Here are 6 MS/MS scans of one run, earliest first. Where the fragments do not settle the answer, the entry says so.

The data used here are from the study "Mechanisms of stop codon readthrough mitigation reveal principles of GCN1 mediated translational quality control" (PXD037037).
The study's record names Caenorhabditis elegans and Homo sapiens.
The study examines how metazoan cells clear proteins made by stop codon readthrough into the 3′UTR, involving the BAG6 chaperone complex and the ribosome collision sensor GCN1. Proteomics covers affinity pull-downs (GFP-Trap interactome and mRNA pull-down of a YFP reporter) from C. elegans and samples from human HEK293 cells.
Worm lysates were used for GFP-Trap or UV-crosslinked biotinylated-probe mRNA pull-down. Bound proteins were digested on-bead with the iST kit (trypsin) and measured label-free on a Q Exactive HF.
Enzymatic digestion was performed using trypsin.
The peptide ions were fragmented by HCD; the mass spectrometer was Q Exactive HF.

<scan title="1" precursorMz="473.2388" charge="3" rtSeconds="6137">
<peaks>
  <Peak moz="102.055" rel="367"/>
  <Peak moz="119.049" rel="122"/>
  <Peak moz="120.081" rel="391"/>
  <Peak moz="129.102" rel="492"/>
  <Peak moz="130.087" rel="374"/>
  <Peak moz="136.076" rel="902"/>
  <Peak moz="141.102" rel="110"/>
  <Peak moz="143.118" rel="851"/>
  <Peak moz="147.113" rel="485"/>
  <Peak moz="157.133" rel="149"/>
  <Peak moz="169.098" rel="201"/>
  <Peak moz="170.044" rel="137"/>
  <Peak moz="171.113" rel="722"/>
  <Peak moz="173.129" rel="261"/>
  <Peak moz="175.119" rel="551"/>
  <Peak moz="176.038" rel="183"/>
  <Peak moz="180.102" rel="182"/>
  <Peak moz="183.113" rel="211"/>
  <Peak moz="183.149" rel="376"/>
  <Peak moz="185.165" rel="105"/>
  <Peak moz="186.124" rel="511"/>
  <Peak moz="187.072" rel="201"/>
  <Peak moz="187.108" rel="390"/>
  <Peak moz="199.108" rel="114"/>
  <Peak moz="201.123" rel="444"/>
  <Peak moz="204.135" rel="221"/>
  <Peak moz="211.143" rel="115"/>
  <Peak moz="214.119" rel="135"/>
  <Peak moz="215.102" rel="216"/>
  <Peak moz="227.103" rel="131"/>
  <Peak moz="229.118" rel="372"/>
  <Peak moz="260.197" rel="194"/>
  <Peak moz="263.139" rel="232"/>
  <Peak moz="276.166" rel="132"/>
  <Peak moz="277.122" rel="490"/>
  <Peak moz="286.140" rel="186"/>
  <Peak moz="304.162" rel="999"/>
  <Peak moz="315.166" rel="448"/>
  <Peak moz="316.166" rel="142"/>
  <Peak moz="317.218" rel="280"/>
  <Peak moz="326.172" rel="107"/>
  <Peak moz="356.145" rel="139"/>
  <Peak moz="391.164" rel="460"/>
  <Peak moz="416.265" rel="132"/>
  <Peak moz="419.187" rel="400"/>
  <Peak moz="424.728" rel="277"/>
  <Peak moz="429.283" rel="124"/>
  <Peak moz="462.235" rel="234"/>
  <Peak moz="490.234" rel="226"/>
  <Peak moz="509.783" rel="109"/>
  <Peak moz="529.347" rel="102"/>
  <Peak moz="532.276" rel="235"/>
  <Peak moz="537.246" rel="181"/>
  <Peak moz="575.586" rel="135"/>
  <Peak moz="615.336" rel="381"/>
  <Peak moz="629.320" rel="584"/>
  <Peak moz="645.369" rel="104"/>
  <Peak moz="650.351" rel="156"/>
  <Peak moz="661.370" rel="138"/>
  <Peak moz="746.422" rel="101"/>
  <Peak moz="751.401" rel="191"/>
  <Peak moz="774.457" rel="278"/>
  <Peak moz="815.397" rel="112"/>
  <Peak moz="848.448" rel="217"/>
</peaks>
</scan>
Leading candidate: IM[+31.9898]NVIGEPIDER (85%)
Modifications: dioxidation on M2 | Theoretical neutral mass: 1416.6919 Da | Error: +1.9 ppm | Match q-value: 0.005
Fragment matches: 175.119 [y1], 304.162 [y2], 419.187 [y3], 532.276 [y4], 629.320 [y5], 315.166 [y5++], 815.397 [y7], 277.122 [b2], 391.164 [b3], 490.234 [b4], 462.235 [a4], 326.172 [int(PID)], 102.055 [immonium E]

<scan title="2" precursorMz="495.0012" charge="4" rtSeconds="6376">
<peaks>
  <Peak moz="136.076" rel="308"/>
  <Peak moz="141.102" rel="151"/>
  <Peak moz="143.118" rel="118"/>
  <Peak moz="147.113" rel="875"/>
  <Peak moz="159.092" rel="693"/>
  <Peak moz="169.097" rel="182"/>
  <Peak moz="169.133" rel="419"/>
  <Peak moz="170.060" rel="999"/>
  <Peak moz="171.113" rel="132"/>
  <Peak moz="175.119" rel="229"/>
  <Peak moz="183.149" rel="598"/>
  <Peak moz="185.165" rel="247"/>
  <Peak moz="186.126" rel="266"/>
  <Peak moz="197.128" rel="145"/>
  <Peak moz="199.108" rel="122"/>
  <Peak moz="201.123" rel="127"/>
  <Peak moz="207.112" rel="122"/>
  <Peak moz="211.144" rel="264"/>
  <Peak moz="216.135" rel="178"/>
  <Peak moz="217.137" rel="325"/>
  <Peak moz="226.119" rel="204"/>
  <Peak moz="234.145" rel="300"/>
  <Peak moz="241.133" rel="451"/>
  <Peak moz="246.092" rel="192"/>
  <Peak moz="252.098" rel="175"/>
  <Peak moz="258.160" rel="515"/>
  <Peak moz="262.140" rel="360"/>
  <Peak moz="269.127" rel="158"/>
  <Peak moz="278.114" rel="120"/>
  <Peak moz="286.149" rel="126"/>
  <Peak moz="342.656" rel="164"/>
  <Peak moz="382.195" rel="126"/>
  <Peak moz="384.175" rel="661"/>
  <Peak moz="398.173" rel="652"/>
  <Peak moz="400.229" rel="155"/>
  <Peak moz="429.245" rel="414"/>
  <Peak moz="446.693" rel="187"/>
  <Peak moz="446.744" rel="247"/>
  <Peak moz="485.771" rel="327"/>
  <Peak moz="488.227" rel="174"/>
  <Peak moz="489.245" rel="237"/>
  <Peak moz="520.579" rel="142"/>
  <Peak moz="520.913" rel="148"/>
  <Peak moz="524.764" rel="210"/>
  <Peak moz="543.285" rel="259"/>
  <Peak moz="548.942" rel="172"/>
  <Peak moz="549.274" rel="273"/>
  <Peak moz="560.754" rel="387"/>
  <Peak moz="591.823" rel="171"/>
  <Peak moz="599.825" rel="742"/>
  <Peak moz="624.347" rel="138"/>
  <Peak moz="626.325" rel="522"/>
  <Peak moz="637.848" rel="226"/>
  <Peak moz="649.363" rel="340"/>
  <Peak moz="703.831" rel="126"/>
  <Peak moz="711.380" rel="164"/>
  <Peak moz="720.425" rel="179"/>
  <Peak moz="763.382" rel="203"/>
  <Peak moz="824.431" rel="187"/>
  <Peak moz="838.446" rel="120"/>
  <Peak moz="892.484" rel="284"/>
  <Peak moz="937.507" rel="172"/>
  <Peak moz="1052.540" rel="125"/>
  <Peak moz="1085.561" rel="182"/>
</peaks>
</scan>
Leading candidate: IMNVIGEPIDERGPIASK with a calcium ion in place of two protons (+37.947 Da); the site is not settled (40%)
Fragment matches: 147.113 [y1], 234.145 [y2], 258.160 [y5++], 429.245 [y8++], 591.823 [y11++], 703.831 [y13++], 216.135 [y2-H2O], 201.123 [y4-NH3++], 217.137 [a2]

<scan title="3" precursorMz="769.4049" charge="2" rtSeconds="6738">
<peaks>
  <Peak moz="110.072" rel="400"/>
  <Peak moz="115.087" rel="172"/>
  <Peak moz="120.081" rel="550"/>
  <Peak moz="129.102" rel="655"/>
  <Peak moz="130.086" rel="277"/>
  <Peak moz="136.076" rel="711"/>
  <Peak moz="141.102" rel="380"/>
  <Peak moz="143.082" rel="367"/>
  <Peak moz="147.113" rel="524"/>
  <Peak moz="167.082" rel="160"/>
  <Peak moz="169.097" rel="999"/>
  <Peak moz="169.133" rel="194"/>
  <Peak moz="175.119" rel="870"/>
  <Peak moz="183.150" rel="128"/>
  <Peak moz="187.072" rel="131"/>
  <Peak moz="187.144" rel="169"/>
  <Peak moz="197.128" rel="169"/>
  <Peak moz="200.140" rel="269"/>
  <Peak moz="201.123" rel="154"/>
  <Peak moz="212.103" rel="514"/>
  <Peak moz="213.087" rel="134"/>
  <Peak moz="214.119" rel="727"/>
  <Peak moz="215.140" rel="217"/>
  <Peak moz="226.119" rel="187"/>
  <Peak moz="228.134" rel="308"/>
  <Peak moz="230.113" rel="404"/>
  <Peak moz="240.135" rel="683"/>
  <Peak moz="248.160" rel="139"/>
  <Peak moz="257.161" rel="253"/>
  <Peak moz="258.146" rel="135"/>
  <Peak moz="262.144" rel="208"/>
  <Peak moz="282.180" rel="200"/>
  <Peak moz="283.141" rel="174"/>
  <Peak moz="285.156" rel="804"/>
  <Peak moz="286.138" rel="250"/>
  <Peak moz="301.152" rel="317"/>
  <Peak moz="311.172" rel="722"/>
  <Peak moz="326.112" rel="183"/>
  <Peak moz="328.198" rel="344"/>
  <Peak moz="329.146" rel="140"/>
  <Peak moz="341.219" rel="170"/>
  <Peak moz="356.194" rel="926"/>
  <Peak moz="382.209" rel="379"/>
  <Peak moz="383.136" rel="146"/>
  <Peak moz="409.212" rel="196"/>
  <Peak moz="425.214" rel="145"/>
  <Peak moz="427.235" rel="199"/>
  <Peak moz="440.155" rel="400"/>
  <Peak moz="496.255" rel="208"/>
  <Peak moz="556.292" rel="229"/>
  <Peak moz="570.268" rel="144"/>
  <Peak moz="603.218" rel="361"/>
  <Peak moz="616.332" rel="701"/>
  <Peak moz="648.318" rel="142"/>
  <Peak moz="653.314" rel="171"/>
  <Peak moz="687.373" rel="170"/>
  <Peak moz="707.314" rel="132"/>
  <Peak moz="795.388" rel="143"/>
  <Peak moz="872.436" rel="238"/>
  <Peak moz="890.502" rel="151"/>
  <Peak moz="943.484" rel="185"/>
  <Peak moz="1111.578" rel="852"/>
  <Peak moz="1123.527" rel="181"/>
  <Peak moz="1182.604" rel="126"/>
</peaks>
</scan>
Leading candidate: AAAAAAPAAGGAAPAAETK (99%)
Modifications: none | Theoretical neutral mass: 1536.7896 Da | Error: +3.7 ppm | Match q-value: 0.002 | Protein's organism: Caenorhabditis elegans
Fragment matches: 147.113 [y1], 248.160 [y2], 616.332 [y6], 687.373 [y7], 943.484 [y11], 1111.578 [y13], 556.292 [y13++], 1182.604 [y14], 143.082 [b2], 214.119 [b3], 285.156 [b4], 356.194 [b5], 427.235 [b6], 129.102 [y1-H2O], 130.086 [y1-NH3], 115.087 [a2], 257.161 [a4], 328.198 [a5], 240.135 [int(AAP)], 311.172 [int(AAAP)], 425.214 [int(PAAGGA)]

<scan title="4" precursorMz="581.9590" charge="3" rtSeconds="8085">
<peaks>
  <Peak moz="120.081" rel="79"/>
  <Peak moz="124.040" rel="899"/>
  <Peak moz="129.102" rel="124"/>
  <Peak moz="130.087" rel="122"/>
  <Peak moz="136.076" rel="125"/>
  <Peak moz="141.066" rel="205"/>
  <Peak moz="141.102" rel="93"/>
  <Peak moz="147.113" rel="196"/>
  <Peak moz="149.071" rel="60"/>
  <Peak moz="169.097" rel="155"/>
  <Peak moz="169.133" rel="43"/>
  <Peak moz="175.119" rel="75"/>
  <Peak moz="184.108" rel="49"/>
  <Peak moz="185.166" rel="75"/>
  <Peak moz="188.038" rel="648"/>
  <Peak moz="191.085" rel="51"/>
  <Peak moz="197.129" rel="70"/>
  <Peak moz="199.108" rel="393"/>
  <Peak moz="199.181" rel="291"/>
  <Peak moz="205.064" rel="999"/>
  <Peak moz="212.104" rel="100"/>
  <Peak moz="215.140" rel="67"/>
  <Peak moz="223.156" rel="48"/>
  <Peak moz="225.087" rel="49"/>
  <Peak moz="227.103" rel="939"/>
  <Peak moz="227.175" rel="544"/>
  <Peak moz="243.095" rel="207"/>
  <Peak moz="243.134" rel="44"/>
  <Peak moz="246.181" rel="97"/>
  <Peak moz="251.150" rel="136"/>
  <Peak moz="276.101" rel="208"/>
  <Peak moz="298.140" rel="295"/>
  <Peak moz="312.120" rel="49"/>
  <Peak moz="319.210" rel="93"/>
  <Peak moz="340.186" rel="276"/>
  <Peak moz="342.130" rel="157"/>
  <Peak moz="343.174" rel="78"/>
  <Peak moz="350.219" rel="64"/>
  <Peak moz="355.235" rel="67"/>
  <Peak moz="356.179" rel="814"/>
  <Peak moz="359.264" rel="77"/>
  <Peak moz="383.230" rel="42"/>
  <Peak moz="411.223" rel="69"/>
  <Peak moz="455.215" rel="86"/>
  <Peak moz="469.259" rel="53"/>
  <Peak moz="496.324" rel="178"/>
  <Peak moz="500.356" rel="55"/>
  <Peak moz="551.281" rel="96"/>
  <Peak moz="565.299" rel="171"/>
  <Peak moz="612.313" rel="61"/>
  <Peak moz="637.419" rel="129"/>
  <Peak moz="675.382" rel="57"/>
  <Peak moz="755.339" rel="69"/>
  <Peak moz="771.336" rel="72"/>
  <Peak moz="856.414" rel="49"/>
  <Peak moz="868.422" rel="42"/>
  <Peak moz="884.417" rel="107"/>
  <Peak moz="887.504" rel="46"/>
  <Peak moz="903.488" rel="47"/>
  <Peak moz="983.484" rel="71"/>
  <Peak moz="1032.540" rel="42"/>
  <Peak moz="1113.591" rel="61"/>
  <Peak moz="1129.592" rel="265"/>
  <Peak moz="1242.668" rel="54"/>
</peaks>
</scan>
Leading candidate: no peptide assigned

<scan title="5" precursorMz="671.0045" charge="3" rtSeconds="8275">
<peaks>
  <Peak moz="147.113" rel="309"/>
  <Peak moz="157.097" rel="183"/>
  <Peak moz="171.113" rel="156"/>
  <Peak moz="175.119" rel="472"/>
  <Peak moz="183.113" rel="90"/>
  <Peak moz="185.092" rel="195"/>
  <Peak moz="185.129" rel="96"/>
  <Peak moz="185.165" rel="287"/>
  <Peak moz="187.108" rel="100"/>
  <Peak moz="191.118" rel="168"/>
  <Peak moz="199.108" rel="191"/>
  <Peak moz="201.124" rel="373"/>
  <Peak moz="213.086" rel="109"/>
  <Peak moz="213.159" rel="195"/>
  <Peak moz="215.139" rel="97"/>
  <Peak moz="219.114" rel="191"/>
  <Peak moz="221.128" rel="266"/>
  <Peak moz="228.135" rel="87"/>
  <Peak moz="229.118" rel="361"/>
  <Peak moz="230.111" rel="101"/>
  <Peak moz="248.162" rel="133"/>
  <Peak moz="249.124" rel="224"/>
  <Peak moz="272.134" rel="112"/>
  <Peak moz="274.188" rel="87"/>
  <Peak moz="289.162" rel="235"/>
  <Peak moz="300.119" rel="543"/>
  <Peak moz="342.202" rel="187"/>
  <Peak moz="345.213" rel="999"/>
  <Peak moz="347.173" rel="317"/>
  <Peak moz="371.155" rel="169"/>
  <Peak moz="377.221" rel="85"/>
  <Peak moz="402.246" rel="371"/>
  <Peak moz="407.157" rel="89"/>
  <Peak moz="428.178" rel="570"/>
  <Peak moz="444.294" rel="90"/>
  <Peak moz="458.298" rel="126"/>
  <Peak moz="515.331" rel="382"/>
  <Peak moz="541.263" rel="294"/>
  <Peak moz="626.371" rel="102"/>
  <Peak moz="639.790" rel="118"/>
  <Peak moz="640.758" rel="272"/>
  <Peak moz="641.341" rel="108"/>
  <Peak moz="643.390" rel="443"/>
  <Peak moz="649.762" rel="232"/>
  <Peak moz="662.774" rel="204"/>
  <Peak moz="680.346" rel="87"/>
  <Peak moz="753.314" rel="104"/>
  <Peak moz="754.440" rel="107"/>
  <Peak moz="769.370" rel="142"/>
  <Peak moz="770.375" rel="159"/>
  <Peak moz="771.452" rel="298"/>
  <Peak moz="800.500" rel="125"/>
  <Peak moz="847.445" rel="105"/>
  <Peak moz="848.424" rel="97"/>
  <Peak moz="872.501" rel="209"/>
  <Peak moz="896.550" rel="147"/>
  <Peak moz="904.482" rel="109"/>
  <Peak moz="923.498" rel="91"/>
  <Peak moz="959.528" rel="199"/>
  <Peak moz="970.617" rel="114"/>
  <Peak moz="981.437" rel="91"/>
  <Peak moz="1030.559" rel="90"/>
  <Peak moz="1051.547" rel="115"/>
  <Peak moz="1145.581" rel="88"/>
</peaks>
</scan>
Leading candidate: FAQFGSDLDASTQQLLNR (99%)
Modifications: none | Theoretical neutral mass: 2009.9807 Da | Error: +5.5 ppm | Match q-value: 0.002 | Protein's organism: Caenorhabditis elegans
Fragment matches: 175.119 [y1], 289.162 [y2], 402.246 [y3], 515.331 [y4], 643.390 [y5], 771.452 [y6], 872.501 [y7], 959.528 [y8], 1030.559 [y9], 1145.581 [y10], 219.114 [b2], 347.173 [b3], 753.314 [b7], 981.437 [b9], 272.134 [y2-NH3], 626.371 [y5-NH3], 191.118 [a2], 407.157 [int(FGSD)]

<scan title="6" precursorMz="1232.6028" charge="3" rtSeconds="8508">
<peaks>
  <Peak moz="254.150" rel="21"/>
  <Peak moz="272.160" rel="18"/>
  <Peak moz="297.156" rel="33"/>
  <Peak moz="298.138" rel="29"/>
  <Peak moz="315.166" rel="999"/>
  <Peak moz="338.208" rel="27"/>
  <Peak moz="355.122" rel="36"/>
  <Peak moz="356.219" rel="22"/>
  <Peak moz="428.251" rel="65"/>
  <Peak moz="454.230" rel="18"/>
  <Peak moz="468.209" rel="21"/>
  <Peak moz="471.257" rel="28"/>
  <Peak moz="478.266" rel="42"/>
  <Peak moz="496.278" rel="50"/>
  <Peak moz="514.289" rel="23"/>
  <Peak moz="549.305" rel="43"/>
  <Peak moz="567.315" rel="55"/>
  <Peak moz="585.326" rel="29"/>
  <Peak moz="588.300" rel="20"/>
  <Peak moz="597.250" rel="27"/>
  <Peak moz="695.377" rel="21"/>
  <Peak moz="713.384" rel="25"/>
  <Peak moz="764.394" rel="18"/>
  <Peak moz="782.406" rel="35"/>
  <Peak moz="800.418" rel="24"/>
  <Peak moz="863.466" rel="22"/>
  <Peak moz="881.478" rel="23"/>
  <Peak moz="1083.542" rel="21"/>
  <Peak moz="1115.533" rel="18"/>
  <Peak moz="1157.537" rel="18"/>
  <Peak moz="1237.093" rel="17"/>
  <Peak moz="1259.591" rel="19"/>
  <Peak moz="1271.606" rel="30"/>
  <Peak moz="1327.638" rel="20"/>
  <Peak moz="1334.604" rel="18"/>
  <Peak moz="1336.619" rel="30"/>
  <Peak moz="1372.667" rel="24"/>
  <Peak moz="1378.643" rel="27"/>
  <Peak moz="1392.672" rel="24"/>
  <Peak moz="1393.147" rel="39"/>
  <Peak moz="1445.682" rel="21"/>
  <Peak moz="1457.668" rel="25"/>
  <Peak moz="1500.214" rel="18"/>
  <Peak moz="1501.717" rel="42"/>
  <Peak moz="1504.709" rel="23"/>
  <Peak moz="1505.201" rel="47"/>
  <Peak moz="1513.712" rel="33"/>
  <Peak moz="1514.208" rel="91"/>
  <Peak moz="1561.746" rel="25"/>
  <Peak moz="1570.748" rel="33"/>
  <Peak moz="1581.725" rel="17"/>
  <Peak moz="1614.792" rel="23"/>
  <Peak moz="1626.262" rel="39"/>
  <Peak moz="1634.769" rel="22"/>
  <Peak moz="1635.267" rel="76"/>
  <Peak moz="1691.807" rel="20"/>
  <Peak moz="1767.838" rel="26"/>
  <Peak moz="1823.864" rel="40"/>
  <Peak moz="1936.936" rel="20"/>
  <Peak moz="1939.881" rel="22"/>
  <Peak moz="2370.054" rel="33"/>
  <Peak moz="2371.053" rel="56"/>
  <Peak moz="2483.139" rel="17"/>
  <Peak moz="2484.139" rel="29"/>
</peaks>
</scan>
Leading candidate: none found